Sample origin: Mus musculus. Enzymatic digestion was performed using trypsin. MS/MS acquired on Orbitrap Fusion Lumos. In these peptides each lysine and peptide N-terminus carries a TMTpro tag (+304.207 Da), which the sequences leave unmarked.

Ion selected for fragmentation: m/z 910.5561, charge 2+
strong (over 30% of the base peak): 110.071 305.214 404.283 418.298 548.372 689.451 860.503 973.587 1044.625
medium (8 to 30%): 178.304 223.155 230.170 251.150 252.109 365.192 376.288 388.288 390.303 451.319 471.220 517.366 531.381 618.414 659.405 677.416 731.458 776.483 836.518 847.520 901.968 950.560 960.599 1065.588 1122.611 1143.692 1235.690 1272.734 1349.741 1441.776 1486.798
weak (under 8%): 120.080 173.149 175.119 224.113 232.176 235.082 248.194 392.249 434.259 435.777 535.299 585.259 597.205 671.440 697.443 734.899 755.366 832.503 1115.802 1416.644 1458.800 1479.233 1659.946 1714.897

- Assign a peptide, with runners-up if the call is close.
    ILEAELAVEPK (99%)

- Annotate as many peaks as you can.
  y1 451.319, y2 548.372, y3 677.416, y4 776.483, y5 847.520, y6 960.599, b1 418.298, b2 531.381, b4 731.458, b5 860.503, b6 973.587, b7 1044.625, b8 1143.692, b9 1272.734, y3-H2O 659.405, a1 390.303, a5 832.503, tag ion 305.214

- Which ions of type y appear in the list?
  y1, y2, y3, y4, y5 and y6.